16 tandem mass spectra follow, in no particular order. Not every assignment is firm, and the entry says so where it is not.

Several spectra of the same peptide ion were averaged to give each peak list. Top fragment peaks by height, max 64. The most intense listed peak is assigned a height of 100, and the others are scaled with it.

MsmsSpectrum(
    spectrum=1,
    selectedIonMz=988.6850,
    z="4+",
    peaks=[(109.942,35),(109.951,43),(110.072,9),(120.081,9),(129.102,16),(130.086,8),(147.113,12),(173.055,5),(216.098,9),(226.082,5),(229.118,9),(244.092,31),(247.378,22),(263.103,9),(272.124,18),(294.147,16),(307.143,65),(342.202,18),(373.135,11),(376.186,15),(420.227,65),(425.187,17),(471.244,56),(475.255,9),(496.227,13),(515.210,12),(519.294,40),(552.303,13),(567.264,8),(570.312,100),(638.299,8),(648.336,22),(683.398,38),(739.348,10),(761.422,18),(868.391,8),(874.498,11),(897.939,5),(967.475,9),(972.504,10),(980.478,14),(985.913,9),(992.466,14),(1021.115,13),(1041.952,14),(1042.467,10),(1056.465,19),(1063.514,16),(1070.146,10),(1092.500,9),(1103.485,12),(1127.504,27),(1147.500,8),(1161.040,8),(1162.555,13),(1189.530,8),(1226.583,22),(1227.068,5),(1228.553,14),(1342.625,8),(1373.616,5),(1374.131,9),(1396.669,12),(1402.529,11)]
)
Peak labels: 1127.504 y11, 1226.583 y12, 1056.465 y10, 272.124 b3, 425.187 y3, 294.147 y2, 129.102 y1-H2O, 1063.514 y11-CH4SO, 992.466 y10-CH4SO, 496.227 y4, 1103.485 y30+++, 1396.669 y14, 515.210 b5, 147.113 y1, 373.135 int NEE, 739.348 y7, 1374.131 y25++ 13C, 110.072 imm H, 120.081 imm F, 1092.500 y21++, 985.913 b17++, 1189.530 y32+++, 868.391 y8, 638.299 y6, 130.086 y1-NH3, 567.264 y5, 1161.040 y22++, 173.055 b2, 1373.616 y25++
Match: GDVNEETFNEAYMMHTTTSPHYGIVASTETAAAMM(+15.99)K
P(correct): 0.90
Lower-ranked matches: GDVNEETFNEAYMMHTTTSPHYGIVASTETAAAM(+15.99)MK, 0.05

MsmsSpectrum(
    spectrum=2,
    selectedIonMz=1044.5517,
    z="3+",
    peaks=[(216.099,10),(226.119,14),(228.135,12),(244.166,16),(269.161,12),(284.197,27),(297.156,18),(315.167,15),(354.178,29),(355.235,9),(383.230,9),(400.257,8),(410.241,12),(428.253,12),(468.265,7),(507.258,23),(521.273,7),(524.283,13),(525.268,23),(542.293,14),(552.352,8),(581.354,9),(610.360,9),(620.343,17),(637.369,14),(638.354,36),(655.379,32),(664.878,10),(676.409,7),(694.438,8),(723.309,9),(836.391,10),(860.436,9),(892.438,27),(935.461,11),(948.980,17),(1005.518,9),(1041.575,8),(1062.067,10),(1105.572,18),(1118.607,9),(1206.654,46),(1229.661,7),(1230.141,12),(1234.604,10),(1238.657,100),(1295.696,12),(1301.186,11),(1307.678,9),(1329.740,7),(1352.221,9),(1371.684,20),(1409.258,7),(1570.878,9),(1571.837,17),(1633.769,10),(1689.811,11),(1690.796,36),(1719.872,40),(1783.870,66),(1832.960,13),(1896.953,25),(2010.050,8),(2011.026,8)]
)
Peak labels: 1783.870 y16, 1719.872 y16-CH4SO, 638.354 b7-NH3, 655.379 b7, 892.438 y16++, 1896.953 y17, 525.268 b6-NH3, 1371.684 y12, 297.156 b4-H2O, 1105.572 y10, 948.980 y17++, 315.167 b4, 226.119 int PQ, 542.293 b6, 637.369 b7-H2O, 524.283 b6-H2O, 1832.960 y17-CH4SO, 1295.696 y23++, 1230.141 y22-H2O++, 410.241 b5-H2O, 428.253 b5, 228.135 int LN, 935.461 y8, 836.391 y7, 1234.604 y11, 1062.067 y19++, 216.099 b3, 1005.518 y18++, 1307.678 y12-CH4SO, 860.436 y16-CH4SO++, 723.309 y6, 2010.050 y18, 400.257 a5, 1041.575 y10-CH4SO, 2011.026 y18 13C, 1409.258 y25++
Match: GGTVLNIPQQ(+0.98)LILPDTVHEGIVINSAEM(+15.99)R
P(correct): 0.50
Lower-ranked matches: GGTVLNIPQ(+0.98)QLILPDTVHEGIVINSAEM(+15.99)R, 0.40; GGTVLN(+0.98)IPQQLILPDTVHEGIVINSAEM(+15.99)R, 0.10

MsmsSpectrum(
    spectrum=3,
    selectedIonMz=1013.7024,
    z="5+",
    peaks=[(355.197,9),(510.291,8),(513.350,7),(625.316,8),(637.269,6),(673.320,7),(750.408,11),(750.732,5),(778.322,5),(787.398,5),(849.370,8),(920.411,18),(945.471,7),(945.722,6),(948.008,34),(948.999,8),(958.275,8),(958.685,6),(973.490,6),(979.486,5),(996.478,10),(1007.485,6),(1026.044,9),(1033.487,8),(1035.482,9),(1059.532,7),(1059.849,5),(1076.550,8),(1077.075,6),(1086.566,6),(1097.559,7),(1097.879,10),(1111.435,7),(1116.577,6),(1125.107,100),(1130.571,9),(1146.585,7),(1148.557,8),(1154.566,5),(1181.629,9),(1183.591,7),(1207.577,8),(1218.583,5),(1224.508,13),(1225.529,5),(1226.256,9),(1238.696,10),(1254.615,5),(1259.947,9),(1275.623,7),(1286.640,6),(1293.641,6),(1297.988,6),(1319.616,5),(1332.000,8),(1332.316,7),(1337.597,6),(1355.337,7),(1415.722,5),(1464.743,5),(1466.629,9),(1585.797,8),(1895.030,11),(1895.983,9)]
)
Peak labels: 920.411 y9, 1097.879 y31+++, 1332.000 y38+++, 849.370 y8, 1033.487 y10, 673.320 b6, 1146.585 y11, 1275.623 y12, 1332.316 y38+++ 13C, 973.490 y18++, 778.322 y7, 1464.743 y42+++, 1154.566 b11-H2O
Match: FEPEAVIDVATLTGAC(+57.02)VIALGHHITGLM(+15.99)AN(+0.98)HN(+0.98)PLAHELIAASEQSGDR
P(correct): 0.60

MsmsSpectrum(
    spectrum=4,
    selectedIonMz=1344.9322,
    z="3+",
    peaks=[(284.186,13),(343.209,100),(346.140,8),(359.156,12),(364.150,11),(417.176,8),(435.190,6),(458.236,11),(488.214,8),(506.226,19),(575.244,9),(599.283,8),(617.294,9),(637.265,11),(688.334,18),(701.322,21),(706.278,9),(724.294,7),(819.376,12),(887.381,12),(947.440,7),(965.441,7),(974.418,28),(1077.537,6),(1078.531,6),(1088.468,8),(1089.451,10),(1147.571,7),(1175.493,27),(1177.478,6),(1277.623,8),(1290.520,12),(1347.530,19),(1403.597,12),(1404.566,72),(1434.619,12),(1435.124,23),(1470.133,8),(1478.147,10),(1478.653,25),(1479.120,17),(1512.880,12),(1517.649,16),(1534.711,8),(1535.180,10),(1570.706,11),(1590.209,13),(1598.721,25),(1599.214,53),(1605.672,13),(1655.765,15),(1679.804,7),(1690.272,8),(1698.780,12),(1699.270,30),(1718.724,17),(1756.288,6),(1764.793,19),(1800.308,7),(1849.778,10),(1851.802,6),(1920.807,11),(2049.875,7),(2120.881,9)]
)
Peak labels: 343.209 y3, 1404.566 y15, 1599.214 y33++ 13C, 1699.270 y35++ 13C, 974.418 y10, 1175.493 y12, 1598.721 y33++, 1478.653 y30++ 13C, 1435.124 y29++ 13C, 701.322 y7, 506.226 b5, 1347.530 y14, 1718.724 y18, 1517.649 y16, 1590.209 y33-NH3++, 819.376 b8-H2O, 1290.520 y13, 1698.780 y35++, 887.381 y9, 1434.619 y29++, 359.156 int DTAA, 637.265 b6, 364.150 b3, 458.236 y4, 1920.807 y20, 1478.147 y30++, 1849.778 y19, 706.278 b7-H2O, 2120.881 y22, 1690.272 y35-NH3++, 346.140 b3-H2O, 1088.468 y11, 417.176 b4-H2O, 488.214 b5-H2O, 965.441 b10, 724.294 b7, 947.440 b10-H2O, 1078.531 b11, 435.190 b4
Match: FDTAAMSIGALSPEAHEALAEAMNSIGGN(+0.98)SNSGEGGEDPAR
P(correct): 0.95

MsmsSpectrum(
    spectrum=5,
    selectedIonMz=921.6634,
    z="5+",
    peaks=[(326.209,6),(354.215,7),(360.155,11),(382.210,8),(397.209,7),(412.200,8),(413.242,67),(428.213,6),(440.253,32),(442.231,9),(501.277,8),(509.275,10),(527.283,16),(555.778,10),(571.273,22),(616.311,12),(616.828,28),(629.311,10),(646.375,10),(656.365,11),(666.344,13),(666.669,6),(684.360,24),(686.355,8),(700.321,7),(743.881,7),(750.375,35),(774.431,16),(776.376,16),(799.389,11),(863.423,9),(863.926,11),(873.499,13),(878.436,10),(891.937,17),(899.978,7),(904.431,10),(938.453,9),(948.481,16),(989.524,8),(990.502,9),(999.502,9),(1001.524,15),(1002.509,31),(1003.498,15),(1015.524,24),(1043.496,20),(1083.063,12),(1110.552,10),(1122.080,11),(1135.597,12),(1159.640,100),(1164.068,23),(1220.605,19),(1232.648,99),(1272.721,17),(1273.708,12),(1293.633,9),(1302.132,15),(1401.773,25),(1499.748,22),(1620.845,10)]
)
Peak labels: 1232.648 y10, 750.375 b12++, 616.828 y10++, 1164.068 b20++, 1499.748 b12, 1220.605 b21++, 891.937 b15++, 776.376 b20+++, 774.431 y6, 948.481 b16++, 1001.524 y18++, 1302.132 b22++, 666.344 b17+++, 873.499 y7, 1083.063 y19++, 1135.597 y9, 863.926 b14++ 13C, 360.155 int PFD, 1620.845 y14, 555.778 b9++, 629.311 b10++, 646.375 y5, 1110.552 b9, 863.423 b14++, 1293.633 b22-NH3++, 382.210 int PNGI, 397.209 int PEGL, 666.669 b17+++ 13C
Match: FADRNQHQIFLEPEGLTSNEIYPNGISTSLPFDVQMQIVR
P(correct): 0.90

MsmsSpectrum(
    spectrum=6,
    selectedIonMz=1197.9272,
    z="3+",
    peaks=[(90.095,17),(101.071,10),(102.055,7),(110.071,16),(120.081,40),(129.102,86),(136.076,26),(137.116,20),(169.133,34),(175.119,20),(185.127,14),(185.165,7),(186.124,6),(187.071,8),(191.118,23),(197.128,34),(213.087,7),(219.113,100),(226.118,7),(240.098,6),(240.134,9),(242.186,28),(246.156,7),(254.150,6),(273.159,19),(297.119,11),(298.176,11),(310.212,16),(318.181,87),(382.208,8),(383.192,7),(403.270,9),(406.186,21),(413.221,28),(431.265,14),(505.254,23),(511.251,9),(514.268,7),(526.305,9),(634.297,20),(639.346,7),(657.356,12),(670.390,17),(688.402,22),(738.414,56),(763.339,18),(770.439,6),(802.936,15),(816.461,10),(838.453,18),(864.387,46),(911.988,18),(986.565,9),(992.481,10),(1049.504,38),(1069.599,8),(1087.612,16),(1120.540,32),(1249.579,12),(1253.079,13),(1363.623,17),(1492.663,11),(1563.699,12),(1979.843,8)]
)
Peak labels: 219.113 b2, 318.181 b3, 864.387 y7, 120.081 imm F, 1049.504 y9, 197.128 int PV, 169.133 int PV-CO, 1120.540 y10, 413.221 int PVLC, 242.186 int LK, 505.254 y4, 191.118 a2, 688.402 b6, 406.186 y3, 175.119 y1, 634.297 y5, 763.339 y6, 1363.623 y12, 670.390 b6-H2O, 310.212 int PVL, 1087.612 b10, 431.265 b4, 1253.079 y23++, 1249.579 y11, 1563.699 y14, 298.176 int TPV, 1492.663 y13, 992.481 y8, 101.071 imm Q, 816.461 b7, 403.270 a4, 986.565 b9, 526.305 int PVLCI, 1979.843 y18, 1069.599 b10-H2O, 187.071 int GE, 246.156 y2, 102.055 imm E, 186.124 int GK
Match: FAVLKEQGLTPVLCIGETEAENEAGKTEEVC(+57.02)AR
P(correct): 0.99

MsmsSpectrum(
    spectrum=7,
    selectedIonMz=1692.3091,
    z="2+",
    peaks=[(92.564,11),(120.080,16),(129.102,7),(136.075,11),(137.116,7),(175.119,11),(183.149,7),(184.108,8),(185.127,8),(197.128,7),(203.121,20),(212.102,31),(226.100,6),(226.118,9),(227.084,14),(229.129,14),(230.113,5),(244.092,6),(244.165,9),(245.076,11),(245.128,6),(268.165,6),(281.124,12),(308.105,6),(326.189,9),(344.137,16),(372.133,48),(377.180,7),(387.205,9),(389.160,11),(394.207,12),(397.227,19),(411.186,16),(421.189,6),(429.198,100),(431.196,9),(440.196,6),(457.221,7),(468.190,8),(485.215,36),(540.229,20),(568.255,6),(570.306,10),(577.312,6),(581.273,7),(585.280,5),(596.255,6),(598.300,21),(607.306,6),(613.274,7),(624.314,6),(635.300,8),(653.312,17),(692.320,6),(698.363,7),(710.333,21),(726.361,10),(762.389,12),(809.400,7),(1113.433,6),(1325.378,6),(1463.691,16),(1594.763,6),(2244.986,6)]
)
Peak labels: 1463.691 y13, 120.080 imm F, 762.389 y7, 175.119 y1, 136.075 imm Y, 226.118 b3, 577.312 y5
Match: GAPN(+0.98)C(+57.02)LLLADLPFMAYATPEQAFENAATVMR
P(correct): 0.60

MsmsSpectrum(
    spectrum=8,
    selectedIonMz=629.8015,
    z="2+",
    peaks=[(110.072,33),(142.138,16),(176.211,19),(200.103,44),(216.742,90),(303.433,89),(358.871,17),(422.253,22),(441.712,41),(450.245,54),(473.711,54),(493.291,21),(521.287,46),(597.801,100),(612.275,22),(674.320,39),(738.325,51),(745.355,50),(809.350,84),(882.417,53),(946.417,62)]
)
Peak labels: 597.801 precursor-CH4SO++, 809.350 y9, 946.417 y10, 473.711 y10++, 450.245 b5, 882.417 y10-CH4SO, 738.325 y8, 745.355 y9-CH4SO, 521.287 b6, 200.103 b3, 441.712 y10-CH4SO++, 674.320 y8-CH4SO, 110.072 imm H, 422.253 a5, 493.291 a6
Match: GAALHAGGM(+15.99)SGGTR
P(correct): 0.90

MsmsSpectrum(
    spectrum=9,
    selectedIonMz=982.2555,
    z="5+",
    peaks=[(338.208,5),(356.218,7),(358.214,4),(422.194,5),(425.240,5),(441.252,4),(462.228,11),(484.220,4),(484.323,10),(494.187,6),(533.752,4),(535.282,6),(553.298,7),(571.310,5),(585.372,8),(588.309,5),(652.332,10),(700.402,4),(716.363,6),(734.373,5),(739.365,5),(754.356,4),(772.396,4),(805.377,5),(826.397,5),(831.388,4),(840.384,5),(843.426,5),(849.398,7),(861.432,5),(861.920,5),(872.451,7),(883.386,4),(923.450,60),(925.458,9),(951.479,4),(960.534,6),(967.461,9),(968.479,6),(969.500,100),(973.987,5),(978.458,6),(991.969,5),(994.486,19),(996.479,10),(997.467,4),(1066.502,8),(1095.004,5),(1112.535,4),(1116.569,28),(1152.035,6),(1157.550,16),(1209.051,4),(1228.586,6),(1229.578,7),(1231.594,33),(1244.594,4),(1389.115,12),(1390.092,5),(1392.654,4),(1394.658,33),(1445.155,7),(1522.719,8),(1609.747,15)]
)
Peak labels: 923.450 y9, 994.486 y10, 1157.550 y11, 1389.115 b24++, 462.228 y9++, 652.332 y6, 1522.719 y28-H2O++, 1066.502 b9, 1229.578 b10, 535.282 b4, 1152.035 b20++, 1228.586 y12, 739.365 y7, 826.397 y8, 1095.004 b19++, 588.309 int PLFTE, 422.194 b3, 840.384 b22+++, 533.752 b9++, 358.214 int PLF, 883.386 b23+++, 484.220 b8++
Match: FHHISTDEVYGDLPHPDEVNN(+0.98)TEELPLFTETTAYAPSSPYSASK
P(correct): 0.65
Lower-ranked matches: FHHISTDEVYGDLPHPDEVN(+0.98)NTEELPLFTETTAYAPSSPYSASK, 0.25

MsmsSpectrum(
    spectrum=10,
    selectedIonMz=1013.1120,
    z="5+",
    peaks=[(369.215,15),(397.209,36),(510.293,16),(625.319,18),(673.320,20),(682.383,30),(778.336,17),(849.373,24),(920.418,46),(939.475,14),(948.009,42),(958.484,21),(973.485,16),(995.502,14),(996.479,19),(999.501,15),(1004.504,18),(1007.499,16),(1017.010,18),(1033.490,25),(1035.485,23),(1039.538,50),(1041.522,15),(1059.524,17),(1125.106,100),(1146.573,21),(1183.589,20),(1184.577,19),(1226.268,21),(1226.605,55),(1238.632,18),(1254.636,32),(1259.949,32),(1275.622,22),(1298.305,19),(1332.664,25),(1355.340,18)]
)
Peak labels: 1226.605 y35+++ 13C, 920.418 y9, 397.209 int PEAV, 1259.949 y36+++, 1033.490 y10, 849.373 y8, 1275.622 y12, 1226.268 y35+++, 1146.573 y11, 673.320 b6, 1183.589 y33+++, 1059.524 y30+++, 778.336 y7, 510.293 int PEAVI, 999.501 b9
Match: FEPEAVINVATLTGAC(+57.02)VIALGHHITGLM(+15.99)ANHNPLAHELIAASEQSGDR
P(correct): 0.90

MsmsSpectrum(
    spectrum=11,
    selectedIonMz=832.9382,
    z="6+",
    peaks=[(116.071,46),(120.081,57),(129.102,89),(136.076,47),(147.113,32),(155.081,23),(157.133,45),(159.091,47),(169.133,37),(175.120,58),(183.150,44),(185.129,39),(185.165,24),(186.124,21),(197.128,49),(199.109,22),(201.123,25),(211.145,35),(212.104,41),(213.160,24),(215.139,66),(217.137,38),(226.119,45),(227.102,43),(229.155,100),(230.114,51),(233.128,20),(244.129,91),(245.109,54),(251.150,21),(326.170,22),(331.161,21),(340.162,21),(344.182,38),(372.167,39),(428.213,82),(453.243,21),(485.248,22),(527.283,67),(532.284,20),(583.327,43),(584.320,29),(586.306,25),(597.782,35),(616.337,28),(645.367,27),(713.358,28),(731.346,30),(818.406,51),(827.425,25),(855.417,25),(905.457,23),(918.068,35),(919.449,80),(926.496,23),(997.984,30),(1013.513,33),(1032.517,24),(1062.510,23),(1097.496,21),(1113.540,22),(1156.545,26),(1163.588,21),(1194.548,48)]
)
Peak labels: 244.129 int SGV, 919.449 y8, 175.120 y1, 120.081 imm F, 818.406 y7, 230.114 int AAS, 159.091 imm W, 226.119 int SGV-H2O, 212.104 int AAS-H2O, 372.167 b3, 344.182 a3, 731.346 y6, 584.320 b5, 713.358 b6, 616.337 y5, 1032.517 y9, 485.248 b4, 326.170 int VEP, 1163.588 y10
Match: FSHLVEPGLNWKPTFIDEVKPVNVEAVRELAASGVMLTSDENVVR
P(correct): 0.90

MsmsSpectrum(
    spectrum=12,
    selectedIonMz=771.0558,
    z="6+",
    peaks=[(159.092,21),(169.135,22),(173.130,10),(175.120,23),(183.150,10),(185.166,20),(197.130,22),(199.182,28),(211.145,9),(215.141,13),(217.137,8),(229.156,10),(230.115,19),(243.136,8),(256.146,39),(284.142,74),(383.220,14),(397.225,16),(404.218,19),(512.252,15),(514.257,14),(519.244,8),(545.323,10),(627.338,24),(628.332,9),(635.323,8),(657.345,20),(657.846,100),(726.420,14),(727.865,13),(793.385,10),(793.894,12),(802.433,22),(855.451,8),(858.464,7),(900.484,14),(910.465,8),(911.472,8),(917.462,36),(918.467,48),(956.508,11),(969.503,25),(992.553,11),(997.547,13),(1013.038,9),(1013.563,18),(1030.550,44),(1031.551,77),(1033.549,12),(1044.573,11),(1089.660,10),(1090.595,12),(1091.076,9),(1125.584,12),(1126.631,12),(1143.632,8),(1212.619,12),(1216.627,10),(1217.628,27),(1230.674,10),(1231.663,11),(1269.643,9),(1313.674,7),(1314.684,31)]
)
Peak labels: 627.338 y5, 175.120 y1, 1013.563 b9, 383.220 y3, 900.484 b8, 726.420 y6, 514.257 y4, 1033.549 b19++, 793.894 y16++, 1126.631 b10, 1230.674 b23-H2O++, 1269.643 y25-H2O++, 628.332 y5 13C, 855.451 y7
Match: FVKPLDEALILEMAASHEALVTVEEN(+0.98)AIMGGAGSGVN(+0.98)EVLMAHR
P(correct): 0.90

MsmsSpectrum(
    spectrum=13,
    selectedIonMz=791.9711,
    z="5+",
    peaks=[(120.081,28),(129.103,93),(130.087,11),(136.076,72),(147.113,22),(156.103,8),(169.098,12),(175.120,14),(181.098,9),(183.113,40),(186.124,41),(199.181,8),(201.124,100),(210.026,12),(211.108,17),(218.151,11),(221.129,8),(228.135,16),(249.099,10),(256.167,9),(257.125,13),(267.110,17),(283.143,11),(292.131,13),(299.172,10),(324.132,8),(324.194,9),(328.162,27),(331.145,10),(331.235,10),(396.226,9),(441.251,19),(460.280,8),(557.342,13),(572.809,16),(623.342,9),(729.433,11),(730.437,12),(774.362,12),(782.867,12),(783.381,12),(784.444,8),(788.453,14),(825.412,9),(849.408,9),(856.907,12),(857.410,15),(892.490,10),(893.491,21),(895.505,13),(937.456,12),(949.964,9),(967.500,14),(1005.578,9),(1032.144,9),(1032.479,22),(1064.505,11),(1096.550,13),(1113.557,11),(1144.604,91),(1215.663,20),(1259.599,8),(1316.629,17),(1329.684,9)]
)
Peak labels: 201.124 a2, 129.103 y1-H2O, 136.076 imm Y, 120.081 imm F, 147.113 y1, 1032.479 y27+++ 13C, 211.108 b2-H2O, 857.410 y15++ 13C, 856.907 y15++, 130.087 y1-NH3, 1064.505 y19++, 1113.557 b11-H2O, 218.151 y2, 331.235 y3, 623.342 y5, 1032.144 y27+++, 324.194 b3-H2O, 324.132 int EGH, 460.280 y4
Match: EVIDGYGKPATFYQMQDN(+0.98)GKPVEGHASQM(+15.99)HYELAK
P(correct): 0.60

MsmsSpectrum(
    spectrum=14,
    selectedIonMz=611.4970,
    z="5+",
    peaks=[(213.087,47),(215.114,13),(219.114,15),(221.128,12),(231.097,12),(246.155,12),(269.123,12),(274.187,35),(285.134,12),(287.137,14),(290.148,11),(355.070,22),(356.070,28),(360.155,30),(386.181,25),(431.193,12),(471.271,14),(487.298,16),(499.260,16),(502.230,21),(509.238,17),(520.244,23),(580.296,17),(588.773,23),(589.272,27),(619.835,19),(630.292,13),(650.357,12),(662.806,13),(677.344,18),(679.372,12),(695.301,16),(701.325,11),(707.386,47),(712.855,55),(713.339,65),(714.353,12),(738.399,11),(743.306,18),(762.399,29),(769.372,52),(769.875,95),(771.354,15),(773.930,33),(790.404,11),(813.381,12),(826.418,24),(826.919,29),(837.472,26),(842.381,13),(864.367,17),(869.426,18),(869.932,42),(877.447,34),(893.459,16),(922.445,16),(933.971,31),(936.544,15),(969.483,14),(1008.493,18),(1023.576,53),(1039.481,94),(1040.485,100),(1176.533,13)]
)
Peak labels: 712.855 y13++, 274.187 y2, 877.447 y16++, 933.971 y17++, 762.399 y14++, 826.919 y15++, 619.835 y11++, 743.306 b7, 677.344 y12++, 509.238 y4-NH3, 219.114 b2, 969.483 y27+++, 842.381 b16-NH3++, 701.325 b13++
Match: FAHSN(+0.98)GQLN(+0.98)DTLTEVADGTLRDLGHDVR
P(correct): 0.90

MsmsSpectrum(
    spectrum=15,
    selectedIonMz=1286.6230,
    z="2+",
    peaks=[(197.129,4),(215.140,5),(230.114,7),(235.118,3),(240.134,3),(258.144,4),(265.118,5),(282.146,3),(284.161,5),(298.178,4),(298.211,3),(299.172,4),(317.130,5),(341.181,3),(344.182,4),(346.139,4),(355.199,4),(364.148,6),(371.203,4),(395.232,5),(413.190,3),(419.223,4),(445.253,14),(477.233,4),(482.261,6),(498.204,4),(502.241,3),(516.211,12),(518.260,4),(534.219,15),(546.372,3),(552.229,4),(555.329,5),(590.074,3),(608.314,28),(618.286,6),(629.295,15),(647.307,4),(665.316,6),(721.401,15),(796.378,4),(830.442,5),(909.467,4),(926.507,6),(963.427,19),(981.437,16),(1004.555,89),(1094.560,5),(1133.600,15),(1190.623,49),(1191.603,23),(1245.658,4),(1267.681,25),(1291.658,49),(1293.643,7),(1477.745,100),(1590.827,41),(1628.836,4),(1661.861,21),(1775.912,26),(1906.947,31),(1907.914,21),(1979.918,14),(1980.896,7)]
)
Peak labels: 1477.745 y13, 1004.555 y9, 1190.623 y11, 1291.658 y12, 1590.827 y14, 608.314 y5, 1907.914 y17, 1661.861 y15, 721.401 y6, 1133.600 y10, 534.219 b5-H2O, 445.253 y4, 364.148 b3, 665.316 b6, 265.118 a2, 215.140 int TI, 284.161 int PSV, 647.307 b6-H2O, 346.139 b3-H2O, 371.203 y3-NH3, 197.129 int TI-H2O, 552.229 b5
Match: EYASTIMN(+0.98)AIWTGEPSVIYGNVR
P(correct): 0.99

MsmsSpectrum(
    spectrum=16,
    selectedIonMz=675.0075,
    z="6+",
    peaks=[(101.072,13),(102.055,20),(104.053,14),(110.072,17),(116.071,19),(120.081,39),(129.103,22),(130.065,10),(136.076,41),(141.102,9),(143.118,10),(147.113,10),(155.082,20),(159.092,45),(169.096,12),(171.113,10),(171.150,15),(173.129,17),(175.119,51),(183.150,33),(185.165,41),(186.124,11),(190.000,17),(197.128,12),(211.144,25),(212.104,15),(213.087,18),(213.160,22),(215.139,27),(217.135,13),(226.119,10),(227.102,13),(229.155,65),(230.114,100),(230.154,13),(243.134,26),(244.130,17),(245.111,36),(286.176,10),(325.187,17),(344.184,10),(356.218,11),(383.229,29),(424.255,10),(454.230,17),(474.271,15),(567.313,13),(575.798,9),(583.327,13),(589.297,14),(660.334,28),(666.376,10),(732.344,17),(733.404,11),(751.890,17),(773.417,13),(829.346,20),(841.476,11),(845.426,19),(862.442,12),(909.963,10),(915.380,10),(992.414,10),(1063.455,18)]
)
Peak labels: 175.119 y1, 120.081 imm F, 102.055 imm E, 845.426 b8, 732.344 b7, 110.072 imm H, 104.053 imm M
Match: GHHTDIAIIMGLAGN(+0.98)EPATVDIDSIPGFIRDVEERER
P(correct): 0.60

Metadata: Species of origin: Escherichia coli. Precursors were fragmented using HCD.